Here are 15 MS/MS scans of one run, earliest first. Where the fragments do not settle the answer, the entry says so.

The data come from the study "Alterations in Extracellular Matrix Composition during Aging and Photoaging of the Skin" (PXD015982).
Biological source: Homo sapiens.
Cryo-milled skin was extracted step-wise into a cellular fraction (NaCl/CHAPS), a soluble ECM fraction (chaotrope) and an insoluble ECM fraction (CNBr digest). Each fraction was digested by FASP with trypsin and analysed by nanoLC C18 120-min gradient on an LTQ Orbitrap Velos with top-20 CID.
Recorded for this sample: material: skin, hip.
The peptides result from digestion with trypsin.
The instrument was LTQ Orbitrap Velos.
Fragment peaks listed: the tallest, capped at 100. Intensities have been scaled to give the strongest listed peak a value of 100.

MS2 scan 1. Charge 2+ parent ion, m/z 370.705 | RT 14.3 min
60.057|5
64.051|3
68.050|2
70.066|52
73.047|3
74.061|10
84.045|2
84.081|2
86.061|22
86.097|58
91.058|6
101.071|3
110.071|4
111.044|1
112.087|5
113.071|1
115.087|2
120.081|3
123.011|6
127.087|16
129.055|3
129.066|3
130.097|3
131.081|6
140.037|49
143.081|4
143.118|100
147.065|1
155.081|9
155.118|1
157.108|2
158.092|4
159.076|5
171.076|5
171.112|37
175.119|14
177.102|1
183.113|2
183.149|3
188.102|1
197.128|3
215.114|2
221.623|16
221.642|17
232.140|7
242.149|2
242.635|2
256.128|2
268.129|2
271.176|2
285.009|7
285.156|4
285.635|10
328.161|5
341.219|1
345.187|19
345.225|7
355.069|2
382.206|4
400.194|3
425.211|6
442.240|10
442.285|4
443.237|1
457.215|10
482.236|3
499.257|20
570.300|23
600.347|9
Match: GLAGPP(ox)GR
Confidence: moderate
Interpreted peaks:
143.12  a2
86.10  imm(L/I)
70.07  imm(P)
171.11  b2
570.30  y6
499.26  y5
345.19  y3
127.09  int. GP-CO
221.62  y4(2+)
175.12  y1
442.24  y4
155.08  int. GP
232.14  y2
425.21  y4-NH3
112.09  imm(R-NH3)
328.16  y3-NH3
171.08  int. P(ox)G
143.08  int. P(ox)G-CO
158.09  y1-NH3
129.07  int. AG
482.24  y5-NH3
101.07  int. AG-CO
242.15  b3
157.11  y1-H2O
215.11  y2-NH3
268.13  int. GPP(ox)

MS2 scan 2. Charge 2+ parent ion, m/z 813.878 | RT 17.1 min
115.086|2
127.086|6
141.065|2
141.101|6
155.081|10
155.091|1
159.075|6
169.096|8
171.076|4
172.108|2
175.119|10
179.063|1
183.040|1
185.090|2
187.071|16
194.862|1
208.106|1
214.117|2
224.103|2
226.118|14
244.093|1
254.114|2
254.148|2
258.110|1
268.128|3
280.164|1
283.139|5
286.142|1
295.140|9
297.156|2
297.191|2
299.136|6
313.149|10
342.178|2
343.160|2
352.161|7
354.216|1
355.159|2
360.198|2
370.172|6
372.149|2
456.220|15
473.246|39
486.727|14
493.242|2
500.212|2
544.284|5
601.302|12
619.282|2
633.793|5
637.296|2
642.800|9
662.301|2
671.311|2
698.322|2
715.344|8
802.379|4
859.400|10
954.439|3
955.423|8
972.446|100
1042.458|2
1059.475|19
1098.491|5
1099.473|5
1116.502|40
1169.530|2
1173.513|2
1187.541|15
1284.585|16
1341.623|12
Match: GEVGPAGSP(ox)GSNGAP(ox)GQR
Confidence: strong
Interpreted peaks:
972.45  y10
1116.50  y12
473.25  y4
1059.48  y11
1284.59  y14
187.07  b2
1187.54  y13
456.22  y4-NH3
226.12  int. GPA
486.73  y10(2+)
1341.62  y15
601.30  y6
155.08  int. GP
313.15  int. PAGS
175.12  y1
859.40  y9
642.80  y14(2+)
955.42  y10-NH3
715.34  y7
169.10  int. PA
159.08  a2
141.10  int. PA-CO
370.17  int. AP(ox)GQ
127.09  int. GP-CO
299.14  int. P(ox)GQ
544.28  y5
633.79  y14-H2O(2+)
283.14  int. GPAG
1099.47  y12-NH3
1098.49  y12-H2O
802.38  y8
171.08  int. P(ox)G
268.13  b3-H2O
954.44  y10-H2O
1169.53  y13-H2O
637.30  b8-H2O
1042.46  y11-NH3
662.30  y15-H2O(2+)
254.15  int. VGP
343.16  b4
671.31  y15(2+)
698.32  y7-NH3
372.15  int. P(ox)GSN
493.24  b6-H2O
500.21  int. P(ox)GSNGA
185.09  int. AP(ox)
360.20  y3
258.11  int. GSP(ox)
286.14  b3

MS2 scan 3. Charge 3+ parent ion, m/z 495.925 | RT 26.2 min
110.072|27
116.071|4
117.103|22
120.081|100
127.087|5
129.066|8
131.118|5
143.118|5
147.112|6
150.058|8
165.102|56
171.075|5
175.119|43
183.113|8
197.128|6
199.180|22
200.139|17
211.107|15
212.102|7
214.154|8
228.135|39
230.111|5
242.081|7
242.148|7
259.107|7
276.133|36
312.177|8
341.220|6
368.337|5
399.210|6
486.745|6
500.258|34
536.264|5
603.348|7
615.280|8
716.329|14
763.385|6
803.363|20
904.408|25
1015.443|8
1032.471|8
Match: VQIIQTSTN(deam)TSHR
Confidence: very strong
Interpreted peaks:
175.12  y1
228.14  b2
500.26  y4
110.07  imm(H)
904.41  y8
803.36  y7
200.14  a2
211.11  b2-NH3
716.33  y6
615.28  y5
1032.47  y9
1015.44  y9-NH3
214.15  int. QI-CO
312.18  y2
242.15  int. QI
341.22  b3
399.21  y3

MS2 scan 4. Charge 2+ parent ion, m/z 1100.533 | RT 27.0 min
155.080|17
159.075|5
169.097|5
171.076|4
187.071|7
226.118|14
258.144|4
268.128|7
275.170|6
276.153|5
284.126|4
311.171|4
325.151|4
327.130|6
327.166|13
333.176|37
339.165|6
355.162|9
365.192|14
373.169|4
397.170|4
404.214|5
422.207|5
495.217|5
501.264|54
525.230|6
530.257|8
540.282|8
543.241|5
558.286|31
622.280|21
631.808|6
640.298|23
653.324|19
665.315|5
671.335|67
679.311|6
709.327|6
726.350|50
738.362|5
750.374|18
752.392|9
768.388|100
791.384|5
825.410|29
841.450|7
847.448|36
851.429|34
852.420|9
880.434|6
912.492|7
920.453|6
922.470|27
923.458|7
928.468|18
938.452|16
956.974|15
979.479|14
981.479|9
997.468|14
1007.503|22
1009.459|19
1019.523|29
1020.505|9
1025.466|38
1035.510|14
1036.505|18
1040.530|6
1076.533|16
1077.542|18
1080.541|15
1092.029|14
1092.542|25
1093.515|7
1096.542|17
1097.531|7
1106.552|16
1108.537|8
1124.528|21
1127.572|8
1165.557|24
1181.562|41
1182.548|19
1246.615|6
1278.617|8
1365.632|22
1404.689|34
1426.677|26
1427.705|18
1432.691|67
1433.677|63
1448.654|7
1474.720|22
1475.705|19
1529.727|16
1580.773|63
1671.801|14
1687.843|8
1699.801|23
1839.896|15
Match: GETGPAGRPGEVGPP(ox)GPP(ox)GPAGEK
Confidence: very weak
Other contenders: GETGPAGRP(ox)GEVGPPGPP(ox)GPAGEK (very weak)
Too few site-determining ions to place the modification firmly.
Interpreted peaks under the best match:
768.39  y8
1432.69  b16
671.34  y7
501.26  y5
726.35  b8
333.18  y3
1404.69  a16
558.29  y6
825.41  y9
1092.54  y12
1165.56  b13
1699.80  b19
1007.50  y22(2+)
1474.72  y16
653.32  y7-H2O
1009.46  b11
1036.51  y11 M+1
928.47  y20(2+)
750.37  y8-H2O
155.08  int. GP
1529.73  b17
938.45  y10
956.97  y21(2+)
1080.54  a12
226.12  int. GPA
1035.51  y11
1671.80  a19
1092.03  precursor-NH3(2+)
327.17  int. TGPA
355.16  int. PAGE
981.48  a11
540.28  y6-H2O
1108.54  b12
1687.84  y18
268.13  int. GPP(ox)
187.07  b2
709.33  b8-NH3
339.17  int. P(ox)GPA
327.13  b4-H2O
880.43  b10
631.81  b14(2+)
525.23  int. P(ox)GPAGE
920.45  y10-H2O
276.15  y2
159.08  a2
404.21  y4
169.10  int. PA
495.22  b6-H2O
258.14  y2-H2O
325.15  int. GPP(ox)G
284.13  int. PGE
171.08  int. P(ox)G

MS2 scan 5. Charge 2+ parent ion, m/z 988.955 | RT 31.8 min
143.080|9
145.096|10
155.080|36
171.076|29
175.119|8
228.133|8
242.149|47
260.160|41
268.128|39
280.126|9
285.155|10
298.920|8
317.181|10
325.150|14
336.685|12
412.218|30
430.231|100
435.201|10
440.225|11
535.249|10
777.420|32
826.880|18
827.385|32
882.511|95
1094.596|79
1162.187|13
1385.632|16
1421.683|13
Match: GPP(ox)GPP(ox)GPP(ox)GVTGMDGQP(ox)GP(ox)K
Confidence: very weak
Other contenders: GPP(ox)GPP(ox)GPPGVTGM(ox)DGQP(ox)GP(ox)K (very weak)
Too few site-determining ions to place the modification firmly.
Interpreted peaks under the best match:
430.23  y4
242.15  y2-H2O
260.16  y2
268.13  b3
155.08  b2
827.39  y17(2+) M+1
412.22  y4-H2O
826.88  y17(2+)
1385.63  y14
325.15  b4
317.18  y3
535.25  b6

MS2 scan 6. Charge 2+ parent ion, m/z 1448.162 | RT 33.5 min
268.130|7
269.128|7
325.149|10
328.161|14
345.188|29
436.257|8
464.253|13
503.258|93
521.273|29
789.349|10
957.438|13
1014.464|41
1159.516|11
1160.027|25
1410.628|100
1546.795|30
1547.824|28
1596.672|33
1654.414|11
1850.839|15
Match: GPP(ox)GPVGP(ox)PGSNGPVGEP(ox)GPEGPAGNDGTP(ox)GR
Confidence: very weak
Other contenders: GP(ox)PGPVGPP(ox)GSNGPVGEP(ox)GPEGPAGNDGTP(ox)GR (very weak)
Too few site-determining ions to place the modification firmly.
Interpreted peaks under the best match:
1410.63  y15
503.26  y5
1014.46  y11
521.27  b6
345.19  y3
1160.03  y25(2+) M+1
328.16  y3-NH3
957.44  y10
464.25  int. PP(ox)GPV
1159.52  y25(2+)
789.35  y8
325.15  b4
268.13  b3

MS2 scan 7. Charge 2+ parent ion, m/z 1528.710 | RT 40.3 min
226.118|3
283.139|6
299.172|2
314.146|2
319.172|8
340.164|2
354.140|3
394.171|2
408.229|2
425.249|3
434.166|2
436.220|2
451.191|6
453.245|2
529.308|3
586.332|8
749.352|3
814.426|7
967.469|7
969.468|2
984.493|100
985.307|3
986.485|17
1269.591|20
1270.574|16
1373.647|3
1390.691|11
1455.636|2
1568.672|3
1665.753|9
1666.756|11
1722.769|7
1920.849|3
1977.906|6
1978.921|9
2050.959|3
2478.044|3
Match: GPQGLQGQQGGAGPTGPP(ox)GEP(ox)GDP(ox)GPMGPIGSR
Confidence: very weak
Interpreted peaks:
984.49  y10
1269.59  y13
1666.76  y17 M+1
1665.75  y17
1978.92  y21 M+1
319.17  y3
586.33  y6
1722.77  y18
814.43  y8
967.47  y10-NH3
283.14  b3
1977.91  y21
529.31  y5
1568.67  y16
1920.85  y20
226.12  int. PQ
1373.65  b16-H2O
425.25  a5
749.35  b8-NH3
1455.64  y15
436.22  b5-NH3
314.15  int. QGQ
453.25  b5
299.17  int. QGL
340.16  b4

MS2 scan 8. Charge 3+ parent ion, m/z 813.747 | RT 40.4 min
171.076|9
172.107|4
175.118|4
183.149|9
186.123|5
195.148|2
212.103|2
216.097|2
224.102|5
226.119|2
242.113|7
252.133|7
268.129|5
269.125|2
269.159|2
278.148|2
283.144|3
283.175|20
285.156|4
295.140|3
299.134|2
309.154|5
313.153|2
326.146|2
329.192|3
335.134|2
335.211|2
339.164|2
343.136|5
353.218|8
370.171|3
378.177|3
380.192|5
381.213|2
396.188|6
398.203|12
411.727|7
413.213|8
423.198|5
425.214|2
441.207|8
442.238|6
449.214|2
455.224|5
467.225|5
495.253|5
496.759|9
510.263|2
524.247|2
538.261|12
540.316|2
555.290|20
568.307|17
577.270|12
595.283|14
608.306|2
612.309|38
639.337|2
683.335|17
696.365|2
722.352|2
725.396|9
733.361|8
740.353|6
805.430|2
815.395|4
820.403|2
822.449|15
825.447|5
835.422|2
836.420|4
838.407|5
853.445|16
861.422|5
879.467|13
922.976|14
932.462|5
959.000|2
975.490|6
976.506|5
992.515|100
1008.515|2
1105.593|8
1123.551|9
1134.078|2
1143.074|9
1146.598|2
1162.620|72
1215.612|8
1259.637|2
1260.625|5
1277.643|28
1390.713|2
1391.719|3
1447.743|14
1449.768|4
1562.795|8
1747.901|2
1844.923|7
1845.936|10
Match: not identified

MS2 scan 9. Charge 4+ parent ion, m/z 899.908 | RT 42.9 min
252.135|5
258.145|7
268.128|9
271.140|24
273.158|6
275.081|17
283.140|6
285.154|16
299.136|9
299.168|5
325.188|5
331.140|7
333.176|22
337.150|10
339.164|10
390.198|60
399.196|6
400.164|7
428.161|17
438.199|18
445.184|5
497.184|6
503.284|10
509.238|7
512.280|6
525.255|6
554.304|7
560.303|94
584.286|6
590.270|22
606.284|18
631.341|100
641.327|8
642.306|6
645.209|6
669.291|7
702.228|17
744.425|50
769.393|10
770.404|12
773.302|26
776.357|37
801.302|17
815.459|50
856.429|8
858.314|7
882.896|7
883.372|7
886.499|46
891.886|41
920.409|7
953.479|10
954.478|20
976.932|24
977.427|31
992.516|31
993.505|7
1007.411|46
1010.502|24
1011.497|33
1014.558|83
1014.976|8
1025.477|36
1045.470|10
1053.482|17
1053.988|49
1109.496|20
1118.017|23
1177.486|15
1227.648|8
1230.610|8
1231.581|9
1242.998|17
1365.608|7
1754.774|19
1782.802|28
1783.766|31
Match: GSEGSP(ox)GHPGQP(ox)GPP(ox)GPP(ox)GAP(ox)GPC(cam)C(cam)GGVGAAAIAGIGGEK
Confidence: very weak
Interpreted peaks:
631.34  y7
560.30  y6
1014.56  y12
390.20  y4
815.46  y9
744.43  y8
1007.41  b11
886.50  y10
891.89  b20(2+)
271.14  int. GGVG
590.27  int. P(ox)GHPGQ
333.18  y3
438.20  int. P(ox)GPP(ox)G
275.08  int. C(cam)GG
428.16  int. P(ox)GPC(cam)
285.15  int. GVGA
1177.49  b13
339.16  int. PP(ox)GA
503.28  y5
299.14  int. GQP(ox)
268.13  int. P(ox)GP
883.37  b20-NH3(2+)
509.24  int. P(ox)GPP(ox)GA
258.15  y2-H2O
645.21  int. P(ox)GPC(cam)C(cam)G
283.14  int. PGQ

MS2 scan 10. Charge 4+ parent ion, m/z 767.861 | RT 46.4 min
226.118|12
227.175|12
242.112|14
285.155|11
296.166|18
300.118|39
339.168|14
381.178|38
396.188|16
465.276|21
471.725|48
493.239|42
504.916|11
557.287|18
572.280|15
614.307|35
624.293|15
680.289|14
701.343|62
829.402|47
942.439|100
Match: GLP(ox)GPP(ox)GAPGPQGFQGPPGEP(ox)GEP(ox)GASGPMGPR
Confidence: very weak
Other contenders: GLP(ox)GPP(ox)GAPGPQGFQGPP(ox)GEPGEP(ox)GASGPMGPR (very weak); GLP(ox)GPP(ox)GAP(ox)GPQGFQGPPGEPGEP(ox)GASGPMGPR (very weak)
Too few site-determining ions to place the modification firmly.
Interpreted peaks under the best match:
942.44  y10
701.34  y7
471.73  y10(2+)
829.40  y9
493.24  int. PP(ox)GAPG
300.12  int. GEP(ox)
381.18  int. P(ox)GPP(ox)
614.31  y6
557.29  y5
396.19  int. P(ox)GAPG
242.11  int. P(ox)GA
339.17  int. PP(ox)GA
226.12  int. PQ

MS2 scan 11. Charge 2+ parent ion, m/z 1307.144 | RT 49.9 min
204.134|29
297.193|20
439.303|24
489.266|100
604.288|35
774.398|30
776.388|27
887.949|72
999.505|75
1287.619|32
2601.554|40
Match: GPSGLP(ox)GSP(ox)GPP(ox)GPP(ox)GIQGPAGLDGLDGK
Confidence: very weak
Interpreted peaks:
489.27  y5
999.51  y11
887.95  y19(2+)
604.29  y6
774.40  y8
204.13  y2

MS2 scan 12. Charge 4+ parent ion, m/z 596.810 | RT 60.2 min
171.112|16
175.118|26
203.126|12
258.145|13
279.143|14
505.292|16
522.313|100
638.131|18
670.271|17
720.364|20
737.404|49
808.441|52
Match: LGLSFNSISAVDN(deam)GSLANTPHLR
Confidence: weak
Other contenders: LGLSFN(deam)SISAVDNGSLANTPHLR (very weak)
Interpreted peaks under the best match:
522.31  y4
808.44  y7
737.40  y6
175.12  y1
171.11  b2
505.29  y4-NH3
258.15  int. GLS

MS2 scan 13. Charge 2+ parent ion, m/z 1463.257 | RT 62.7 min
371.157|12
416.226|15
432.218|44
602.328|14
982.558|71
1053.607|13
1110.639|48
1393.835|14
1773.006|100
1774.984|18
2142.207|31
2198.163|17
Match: GPSGEAGTAGPP(ox)GTPGPQGLLGAPGILGLP(ox)GSR
Confidence: very weak
Interpreted peaks:
1773.01  y19
982.56  y10
1110.64  y12
432.22  y4
2198.16  y24
1393.84  y15
602.33  y6
1053.61  y11
371.16  int. PSGE

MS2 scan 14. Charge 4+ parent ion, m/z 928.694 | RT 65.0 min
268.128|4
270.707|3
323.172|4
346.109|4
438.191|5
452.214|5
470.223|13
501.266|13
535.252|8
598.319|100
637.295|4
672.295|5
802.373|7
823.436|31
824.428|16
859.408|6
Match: TGDAGPVGP(ox)P(ox)GP(ox)P(ox)GPPGPPGPPSAGFDFSFLPQPPQEK
Confidence: very weak
Other contenders: TGDAGPVGP(ox)P(ox)GP(ox)PGPP(ox)GPPGPPSAGFDFSFLPQPPQEK (very weak); TGDAGPVGP(ox)P(ox)GP(ox)PGPPGPP(ox)GPPSAGFDFSFLPQPPQEK (very weak)
Too few site-determining ions to place the modification firmly.
Interpreted peaks under the best match:
598.32  y5
823.44  y7
501.27  y4
535.25  int. P(ox)P(ox)GPPG
452.21  int. PPQE
637.30  b8-H2O
323.17  int. PQP
268.13  int. P(ox)GP

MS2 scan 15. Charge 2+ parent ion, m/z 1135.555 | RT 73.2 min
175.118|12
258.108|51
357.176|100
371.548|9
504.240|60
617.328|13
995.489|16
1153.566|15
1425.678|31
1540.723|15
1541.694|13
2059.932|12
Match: (carb)-DVVFLIDGSQSAGPEFQYVR
Confidence: weak
Interpreted peaks:
357.18  b3
504.24  b4
258.11  b2
1425.68  y13
995.49  y8
1540.72  y14
1153.57  y10
1541.69  b15-NH3
617.33  b5
175.12  y1